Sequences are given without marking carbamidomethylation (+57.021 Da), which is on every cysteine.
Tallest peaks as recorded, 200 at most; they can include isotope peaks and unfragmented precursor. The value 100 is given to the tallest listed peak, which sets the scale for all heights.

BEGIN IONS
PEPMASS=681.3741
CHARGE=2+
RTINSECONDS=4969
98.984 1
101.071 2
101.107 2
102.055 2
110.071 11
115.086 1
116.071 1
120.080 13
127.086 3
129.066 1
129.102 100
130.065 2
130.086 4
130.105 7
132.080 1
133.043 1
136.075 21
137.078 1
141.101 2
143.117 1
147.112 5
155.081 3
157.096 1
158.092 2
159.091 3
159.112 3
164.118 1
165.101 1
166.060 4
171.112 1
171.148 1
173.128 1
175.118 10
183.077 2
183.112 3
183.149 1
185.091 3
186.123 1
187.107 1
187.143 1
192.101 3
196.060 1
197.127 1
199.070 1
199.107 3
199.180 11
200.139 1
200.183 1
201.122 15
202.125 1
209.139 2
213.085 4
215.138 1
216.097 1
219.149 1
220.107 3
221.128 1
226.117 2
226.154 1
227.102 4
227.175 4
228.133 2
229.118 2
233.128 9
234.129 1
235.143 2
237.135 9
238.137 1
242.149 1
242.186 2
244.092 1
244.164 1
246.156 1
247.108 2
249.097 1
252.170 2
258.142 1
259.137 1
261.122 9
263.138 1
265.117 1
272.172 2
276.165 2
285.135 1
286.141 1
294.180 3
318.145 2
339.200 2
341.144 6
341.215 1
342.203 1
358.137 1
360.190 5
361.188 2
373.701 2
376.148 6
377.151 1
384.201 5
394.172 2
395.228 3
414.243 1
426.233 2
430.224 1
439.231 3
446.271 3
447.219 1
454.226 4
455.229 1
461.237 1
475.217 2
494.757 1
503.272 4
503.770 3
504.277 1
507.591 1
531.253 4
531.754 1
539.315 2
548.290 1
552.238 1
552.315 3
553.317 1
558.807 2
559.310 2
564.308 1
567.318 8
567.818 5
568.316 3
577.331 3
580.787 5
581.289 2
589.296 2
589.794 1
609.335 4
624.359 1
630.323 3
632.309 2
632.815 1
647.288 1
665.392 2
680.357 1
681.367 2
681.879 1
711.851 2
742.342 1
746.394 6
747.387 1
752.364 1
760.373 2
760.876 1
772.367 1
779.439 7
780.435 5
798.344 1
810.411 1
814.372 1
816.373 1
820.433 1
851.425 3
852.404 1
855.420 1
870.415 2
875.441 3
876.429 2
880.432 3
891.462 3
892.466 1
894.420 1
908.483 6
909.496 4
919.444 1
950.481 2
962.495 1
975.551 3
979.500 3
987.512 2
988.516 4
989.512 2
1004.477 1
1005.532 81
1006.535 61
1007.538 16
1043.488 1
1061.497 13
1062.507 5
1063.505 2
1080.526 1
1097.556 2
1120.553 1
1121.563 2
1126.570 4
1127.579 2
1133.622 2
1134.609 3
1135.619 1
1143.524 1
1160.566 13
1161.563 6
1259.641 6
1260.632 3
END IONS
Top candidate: DLKPENLLYTR, secure, 99%
Mods: none; Theoretical neutral mass: 1360.7351 Da; Error: -1.0 ppm; Bonds covered: 9 of 10; Observed mass: 1360.734 Da; Order not fixed by the main ion series: D1-L2
Matched peaks:
K immonium 101.11
E immonium 102.06
Y immonium 136.08
Y immonium iso1 137.08
y1-NH3 158.09
y1 175.12
a2 201.12
a2 iso1 202.13
b2 229.12
y2-NH3 259.14
y2 276.17
b3-H2O 339.20
internal-PEN 341.14
internal-NLL 341.22
y3 439.23
internal-PENL 454.23
internal-PENL iso1 455.23
y8-NH3 2+ 494.76
y8 2+ 503.27
y8 2+ iso1 503.77
internal-NLLY 504.28
y4 552.32
y4 iso1 553.32
y9-NH3 2+ 558.81
y9-NH3 2+ iso1 559.31
y9 2+ 567.32
y9 2+ iso1 567.82
y9 2+ iso2 568.32
y5 665.39
y6 779.44
y6 iso1 780.44
y7-NH3 891.46
y7-NH3 iso1 892.47
y7 908.48
y8-H2O 987.51
y8-NH3 988.52
y8-NH3 iso1 989.51
y8 1005.53
y8 iso1 1006.54
y8 iso2 1007.54
y9 1133.62

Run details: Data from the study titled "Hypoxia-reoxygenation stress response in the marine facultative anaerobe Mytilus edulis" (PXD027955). organism=Mytilus edulis. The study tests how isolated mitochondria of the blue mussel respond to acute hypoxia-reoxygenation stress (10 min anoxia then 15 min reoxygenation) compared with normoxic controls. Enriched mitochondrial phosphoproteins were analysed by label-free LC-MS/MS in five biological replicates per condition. Protease: trypsin. Measurements were performed with Q Exactive as the instrument.